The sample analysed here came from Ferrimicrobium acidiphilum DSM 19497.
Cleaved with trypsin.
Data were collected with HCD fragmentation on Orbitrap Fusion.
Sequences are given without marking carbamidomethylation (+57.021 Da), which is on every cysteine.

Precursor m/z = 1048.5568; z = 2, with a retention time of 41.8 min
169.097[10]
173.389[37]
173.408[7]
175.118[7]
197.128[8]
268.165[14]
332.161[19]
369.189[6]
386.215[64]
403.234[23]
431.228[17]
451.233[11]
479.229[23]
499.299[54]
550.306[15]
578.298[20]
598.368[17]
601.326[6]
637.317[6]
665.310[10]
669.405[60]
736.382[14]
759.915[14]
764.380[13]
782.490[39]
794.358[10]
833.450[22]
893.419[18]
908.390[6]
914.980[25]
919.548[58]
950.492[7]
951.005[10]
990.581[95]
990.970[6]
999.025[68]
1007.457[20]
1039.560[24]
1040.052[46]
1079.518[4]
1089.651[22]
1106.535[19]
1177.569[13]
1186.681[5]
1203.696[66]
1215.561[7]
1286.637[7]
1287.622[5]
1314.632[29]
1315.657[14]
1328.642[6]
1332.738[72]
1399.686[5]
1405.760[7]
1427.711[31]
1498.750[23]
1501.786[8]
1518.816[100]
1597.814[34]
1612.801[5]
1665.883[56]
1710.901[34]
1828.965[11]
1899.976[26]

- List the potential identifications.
  VPAYFWENVAHIAVLPNR (almost certain)

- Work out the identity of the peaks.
  175.118 (y1), 386.215 (y3), 499.299 (y4), 598.368 (y5), 669.405 (y6), 782.490 (y7), 919.548 (y8), 990.581 (y9), 1089.651 (y10), 1203.696 (y11), 1332.738 (y12), 1518.816 (y13), 759.915 (y13 2+), 1665.883 (y14), 833.450 (y14 2+), 1828.965 (y15), 914.980 (y15 2+), 1899.976 (y16), 950.492 (y16 2+), 999.025 (y17 2+), 197.128 (b2), 268.165 (b3), 431.228 (b4), 578.298 (b5), 764.380 (b6), 893.419 (b7), 1007.457 (b8), 1106.535 (b9), 1177.569 (b10), 1314.632 (b11), 1427.711 (b12), 1498.750 (b13), 1597.814 (b14), 1710.901 (b15), 369.189 (y3-NH3), 1186.681 (y11-NH3), 1501.786 (y13-NH3), 403.234 (a4), 550.306 (a5), 736.382 (a6), 1286.637 (a11), 1039.560 (p-H2O 2+), 1040.052 (p-NH3 2+), 169.097 (int PA), 332.161 (int PAY), 479.229 (int PAYF), 665.310 (int PAYFW)

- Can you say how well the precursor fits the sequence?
  Against the calculated m/z of 1048.5574, the error is -0.6 ppm.

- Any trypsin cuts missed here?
  The peptide contains none.